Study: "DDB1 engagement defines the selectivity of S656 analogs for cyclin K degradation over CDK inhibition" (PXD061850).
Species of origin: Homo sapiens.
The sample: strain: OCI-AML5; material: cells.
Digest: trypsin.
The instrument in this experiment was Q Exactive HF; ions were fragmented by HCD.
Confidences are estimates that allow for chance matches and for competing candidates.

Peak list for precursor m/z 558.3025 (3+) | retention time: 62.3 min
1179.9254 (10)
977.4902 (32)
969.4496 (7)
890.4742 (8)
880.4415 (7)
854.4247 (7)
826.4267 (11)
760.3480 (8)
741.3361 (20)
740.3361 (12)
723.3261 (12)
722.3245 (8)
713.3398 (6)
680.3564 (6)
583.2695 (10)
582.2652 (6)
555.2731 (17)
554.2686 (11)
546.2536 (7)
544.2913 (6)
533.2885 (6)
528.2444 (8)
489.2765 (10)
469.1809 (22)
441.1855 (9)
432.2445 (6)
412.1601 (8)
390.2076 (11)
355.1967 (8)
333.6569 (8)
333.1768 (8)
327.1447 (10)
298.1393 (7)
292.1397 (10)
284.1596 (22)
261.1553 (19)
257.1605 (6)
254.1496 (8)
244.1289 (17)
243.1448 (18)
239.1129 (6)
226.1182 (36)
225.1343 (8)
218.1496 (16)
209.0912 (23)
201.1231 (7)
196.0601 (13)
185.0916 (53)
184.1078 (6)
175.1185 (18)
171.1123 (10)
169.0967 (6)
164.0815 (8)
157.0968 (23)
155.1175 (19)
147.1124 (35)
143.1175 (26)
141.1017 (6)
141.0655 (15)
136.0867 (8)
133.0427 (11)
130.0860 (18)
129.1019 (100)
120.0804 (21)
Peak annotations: 147.11 is y1+, 218.15 is y2+, 333.18 is y3+, 432.24 is y4+, 533.29 is y5+, 680.36 is y6+, 880.44 is y8+, 977.49 is y9+, 185.09 is b2+, 284.16 is b3+, 355.20 is b4+, 129.10 is y1-H2O+, 130.09 is y1-NH3+, 201.12 is y2-NH3+, 544.29 is y10-H2O++, 157.10 is a2+, 298.14 is int. PAE, 546.25 is int. PAEFT, 120.08 is Imm-F
Top hit: [+26.0157]-TGVAVNKPAEFTVDAK (probable, 85%)
Mods: an acetaldehyde adduct on the N-terminus
Calculated monoisotopic mass: 1671.8832 Da
Precursor error: +1.5 ppm
Intensity explained: 42%
Cleavages seen: 11 of 15
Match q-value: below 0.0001
Organism: Homo sapiens